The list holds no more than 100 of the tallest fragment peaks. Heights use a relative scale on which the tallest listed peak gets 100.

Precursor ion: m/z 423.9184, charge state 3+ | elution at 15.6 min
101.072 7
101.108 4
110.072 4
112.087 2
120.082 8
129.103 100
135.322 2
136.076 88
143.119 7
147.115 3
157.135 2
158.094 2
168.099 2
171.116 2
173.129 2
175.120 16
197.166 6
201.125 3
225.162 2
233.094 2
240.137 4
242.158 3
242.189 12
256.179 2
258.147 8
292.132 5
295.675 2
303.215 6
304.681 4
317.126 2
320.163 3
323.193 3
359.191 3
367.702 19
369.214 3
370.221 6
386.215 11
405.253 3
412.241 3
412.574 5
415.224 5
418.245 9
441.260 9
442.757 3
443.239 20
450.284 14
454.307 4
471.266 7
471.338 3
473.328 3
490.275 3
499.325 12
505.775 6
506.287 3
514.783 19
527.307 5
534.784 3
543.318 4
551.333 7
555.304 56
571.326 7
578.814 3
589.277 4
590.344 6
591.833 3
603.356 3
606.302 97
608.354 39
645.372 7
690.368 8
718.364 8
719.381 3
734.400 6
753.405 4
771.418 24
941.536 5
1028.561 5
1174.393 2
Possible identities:
1. KLSGLYGTFKR: 0.99
Mods: none | Molecular formula: C59H96N16O15 | Monoisotopic mass: 1268.7241 Da | Mass error: +7.3 ppm | Bond coverage: 10 of 10 | Protein: Mitochondrial-processing peptidase subunit beta (DEACI_0968, A0A8S0W9E5) | Residues: 200-210 | Protein's organism: Acididesulfobacillus acetoxydans | Precursor neutral mass: 1268.733 Da
Interpreted peaks:
ion	m/z
a1	101.108
R-NH3 immonium	112.087
F immonium	120.082
Y immonium	136.076
GL-CO internal	143.119
y1-NH3	158.094
GL internal	171.116
LS-CO internal	173.129
y1	175.120
LS internal	201.125
b2-NH3	225.162
LSG-H2O internal	240.137
b2	242.189
LSG internal	258.147
y5-H2O²⁺	295.675
y2	303.215
y5²⁺	304.681
b4-NH3	369.214
y6²⁺	386.215
precursor-NH3³⁺	418.245
y7²⁺	442.757
y3	450.284
y8²⁺	471.266
b5	499.325
y9-H2O²⁺	505.775
y9²⁺	514.783
y4	551.333
y10²⁺	571.326
y5-H2O	590.344
y5	608.354
b6-NH3	645.372
y6-H2O	753.405
y6	771.418
y8	941.536
y9	1028.561

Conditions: Sample from Acididesulfobacillus acetoxydans. Sample details: strain: DSM 29876; material: cells; medium: anoxic basal medium with glycerol and yeast extract; time: mid-exponential phase; treatment: sulfate as electron acceptor (20 mM sulfate). Protease for the digest: trypsin. The instrument was Orbitrap Exploris 480, and the fragmentation method was HCD.